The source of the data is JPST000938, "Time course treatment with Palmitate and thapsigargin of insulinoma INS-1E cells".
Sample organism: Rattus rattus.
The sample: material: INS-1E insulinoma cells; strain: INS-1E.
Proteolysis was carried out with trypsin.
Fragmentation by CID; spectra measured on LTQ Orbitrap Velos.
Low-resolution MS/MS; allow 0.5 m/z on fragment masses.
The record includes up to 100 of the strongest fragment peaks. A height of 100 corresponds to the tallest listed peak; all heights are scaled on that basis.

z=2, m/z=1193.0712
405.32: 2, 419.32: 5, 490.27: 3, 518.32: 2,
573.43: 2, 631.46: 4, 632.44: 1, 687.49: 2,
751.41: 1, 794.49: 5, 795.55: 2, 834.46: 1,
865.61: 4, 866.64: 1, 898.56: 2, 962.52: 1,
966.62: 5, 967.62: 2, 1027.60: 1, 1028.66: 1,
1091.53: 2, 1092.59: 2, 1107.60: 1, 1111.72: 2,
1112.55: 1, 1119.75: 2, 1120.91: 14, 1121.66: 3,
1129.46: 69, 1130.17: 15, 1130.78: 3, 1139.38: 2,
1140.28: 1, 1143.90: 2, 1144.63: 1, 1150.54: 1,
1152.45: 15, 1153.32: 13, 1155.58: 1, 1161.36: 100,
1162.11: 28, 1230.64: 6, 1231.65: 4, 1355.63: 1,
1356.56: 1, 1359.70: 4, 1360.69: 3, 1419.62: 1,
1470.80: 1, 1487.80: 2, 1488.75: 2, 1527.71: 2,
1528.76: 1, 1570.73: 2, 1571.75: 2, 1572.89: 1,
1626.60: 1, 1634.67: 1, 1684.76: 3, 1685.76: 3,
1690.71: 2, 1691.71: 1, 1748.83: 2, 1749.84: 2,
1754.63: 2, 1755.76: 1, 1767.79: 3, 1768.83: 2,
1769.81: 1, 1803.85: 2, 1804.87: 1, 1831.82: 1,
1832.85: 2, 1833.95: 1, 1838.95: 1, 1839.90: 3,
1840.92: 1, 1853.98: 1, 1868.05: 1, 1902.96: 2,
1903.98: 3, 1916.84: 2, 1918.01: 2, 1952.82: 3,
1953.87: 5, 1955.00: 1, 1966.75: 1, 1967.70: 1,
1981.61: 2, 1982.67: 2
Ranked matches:
1. [+304.2054]-NAM[+15.9949]NM[+15.9949]QETYTAYLIETR [0.99]
PTMs: an iTRAQ 8-plex tag on the N-terminus, oxidation on M3 and oxidation on M5; Mass error: -0.7 ppm; Share of listed intensity explained: 31%; Bonds covered: 12 of 16; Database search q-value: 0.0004; Observed mass: 2384.128 Da
Annotation:
- y9, 1129.46
- y10, 1230.64
- b1, 419.32
- y6, 794.49
- y8, 966.62
- y7, 865.61
- y11, 1359.70
- y5, 631.46
- y10 isotope, 1231.65
- b2, 490.27
- y11 isotope, 1360.69
- a13, 1839.90
- y4, 518.32
- y12 isotope, 1488.75
- y12, 1487.80
- y3, 405.32
- y6 isotope, 795.55
- y8 isotope, 967.62
- y7 isotope, 866.64
- y5 isotope, 632.44